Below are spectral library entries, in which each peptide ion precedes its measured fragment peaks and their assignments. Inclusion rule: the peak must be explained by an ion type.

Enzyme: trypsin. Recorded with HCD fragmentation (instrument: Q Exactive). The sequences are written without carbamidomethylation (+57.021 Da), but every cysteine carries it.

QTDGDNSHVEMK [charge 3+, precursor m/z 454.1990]
101.072: 365 = a1, 102.055: 142 = immonium E, 104.053: 145 = immonium M, 110.072: 407 = immonium H, 129.103: 999 = y1-18, 130.087: 459 = y1-17, 147.113: 772 = y1, 213.087: 129 = b2-17, 278.154: 319 = y2, 407.197: 91 = y3
419.164: 168 = b8-18(2+), 422.705: 113 = y7(2+), 448.201: 162 = precursor-18(3+), 448.530: 150 = precursor-17(3+), 480.214: 205 = y8(2+), 499.182: 103 = b5-18, 506.269: 195 = y4, 508.732: 189 = y9(2+), 533.219: 268 = b10-18(2+), 566.244: 134 = y10(2+)
643.329: 126 = y5, 700.255: 94 = b7-18
Reliability: 99%